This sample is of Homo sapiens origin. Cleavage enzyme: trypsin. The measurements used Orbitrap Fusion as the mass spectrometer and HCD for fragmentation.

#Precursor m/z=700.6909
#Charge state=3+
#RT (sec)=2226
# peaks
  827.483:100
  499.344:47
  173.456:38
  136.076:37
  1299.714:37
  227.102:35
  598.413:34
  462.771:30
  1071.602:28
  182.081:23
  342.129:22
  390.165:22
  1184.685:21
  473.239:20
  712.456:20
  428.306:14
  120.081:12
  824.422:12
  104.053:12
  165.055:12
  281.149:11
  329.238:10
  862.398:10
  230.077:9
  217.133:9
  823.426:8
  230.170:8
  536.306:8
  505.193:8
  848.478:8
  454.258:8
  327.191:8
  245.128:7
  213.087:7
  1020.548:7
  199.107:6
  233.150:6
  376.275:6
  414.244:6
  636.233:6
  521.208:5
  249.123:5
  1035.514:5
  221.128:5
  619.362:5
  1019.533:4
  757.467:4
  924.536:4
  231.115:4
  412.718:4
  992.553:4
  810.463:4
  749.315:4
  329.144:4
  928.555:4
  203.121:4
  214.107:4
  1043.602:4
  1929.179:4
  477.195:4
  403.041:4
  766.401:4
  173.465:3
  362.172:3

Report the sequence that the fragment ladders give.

Neutral precursor mass: 2099.051 Da, from m/z 700.6909 at charge 3+.

We read the b series from the N-terminus, starting from a proton (1.007):
b1 329.238: +328.231 = V with the terminal +229.16
b2 428.306: +99.068 = V
b3 499.344: +71.038 = A
b4 598.413: +99.069 = V
b5 712.456: +114.043 = N
b6 827.483: +115.027 = D
b7 924.536: +97.053 = P
b8 1071.602: +147.066 = F
b9 1184.685: +113.083 = L/I
b10 1299.714: +115.029 = D
Whole peptide (MH+, less water) minus the last b ion: 782.33 = residues left unassigned

Putting the steps together: [TMT6plex]-VVAVNDPFLD[782.33]. This is not a full sequence. I and L are not distinguished.

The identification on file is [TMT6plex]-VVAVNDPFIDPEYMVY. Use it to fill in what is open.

- PEYMVY: calculated 782.331, observed 782.33
Its calculated mass is 2099.049 Da, and the precursor gives 2099.051.

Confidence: secure
Annotation:
mz,ion
104.053,imm(M)
120.081,imm(F)
136.076,imm(Y)
182.081,y1
199.107,internal PE-CO
203.121,internal MV-CO
213.087,internal DP
217.133,internal PF-CO
227.102,internal PE
230.077,internal ND
230.170,cleaved tag
231.115,internal MV
245.128,internal PF
281.149,y2
329.144,internal VND
329.238,b1
342.129,internal DPE
390.165,internal PEY
428.306,b2
473.239,internal DPFI
499.344,b3
505.193,internal DPEY
521.208,internal PEYM
598.413,b4
712.456,b5
810.463,b6-NH3
827.483,b6
924.536,b7
1043.602,a8
1071.602,b8
1184.685,b9
1299.714,b10